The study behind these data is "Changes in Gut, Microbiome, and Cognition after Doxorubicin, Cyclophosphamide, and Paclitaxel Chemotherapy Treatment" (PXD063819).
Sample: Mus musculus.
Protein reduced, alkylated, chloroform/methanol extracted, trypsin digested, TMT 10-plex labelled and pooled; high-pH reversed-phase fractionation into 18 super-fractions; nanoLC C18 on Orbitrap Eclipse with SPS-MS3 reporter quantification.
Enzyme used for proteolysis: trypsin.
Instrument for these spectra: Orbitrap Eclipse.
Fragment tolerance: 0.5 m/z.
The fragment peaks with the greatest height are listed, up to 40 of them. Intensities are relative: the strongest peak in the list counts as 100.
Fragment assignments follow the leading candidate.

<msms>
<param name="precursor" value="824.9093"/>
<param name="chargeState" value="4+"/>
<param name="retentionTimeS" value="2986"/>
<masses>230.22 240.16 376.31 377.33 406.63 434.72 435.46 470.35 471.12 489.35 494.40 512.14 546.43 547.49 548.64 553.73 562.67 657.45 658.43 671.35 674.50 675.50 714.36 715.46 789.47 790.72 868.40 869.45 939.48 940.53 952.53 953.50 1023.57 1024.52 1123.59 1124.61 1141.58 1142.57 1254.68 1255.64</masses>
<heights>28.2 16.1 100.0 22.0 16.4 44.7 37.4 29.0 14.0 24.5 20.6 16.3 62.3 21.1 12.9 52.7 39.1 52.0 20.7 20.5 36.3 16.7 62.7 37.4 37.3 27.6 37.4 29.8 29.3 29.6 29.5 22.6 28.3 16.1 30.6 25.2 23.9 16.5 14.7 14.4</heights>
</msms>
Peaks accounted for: 376.31: y_1 +K(+229.16); 489.35: y_2 +I; 546.43: y_3 +G; 674.50: y_4 +Q; 789.47: y_5 +D; 952.53: y_6 +Y; 1023.57: y_7 +A; 940.53: y_16++; 494.40: b_2 +(+229.16)-YT; 714.36: b_4 +YG; 868.40: b_6 +PG; 434.72: b_6++; 939.48: b_7 +A; 470.35: b_7++; 1141.58: b_9 +TT; 1254.68: b_10 +I; 1123.59: b_9-H2O; 657.45: b_3 or y_4-NH3; 377.33: y_1 13C; 547.49: y_3 13C; 675.50: y_4 13C; 715.46: b_4 13C; 953.50: y_6 13C; 1024.52: y_7 13C; 1124.61: b_9-H2O 13C; 1142.57: b_9 13C; 1255.64: b_10 13C
Interpretation: (+229.16)-YTYGPGATTIYPAAGGSDDWAYDQGIK(+229.16), probability 99%
Mods: a TMT 6/10/11-plex tag on the N-terminus and a TMT 6/10/11-plex tag on K27
Calculated mass: 3295.6079 Da
Mass error: +0.1 ppm
Share of listed intensity explained: 73%
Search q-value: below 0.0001
Observed mass: 3295.608 Da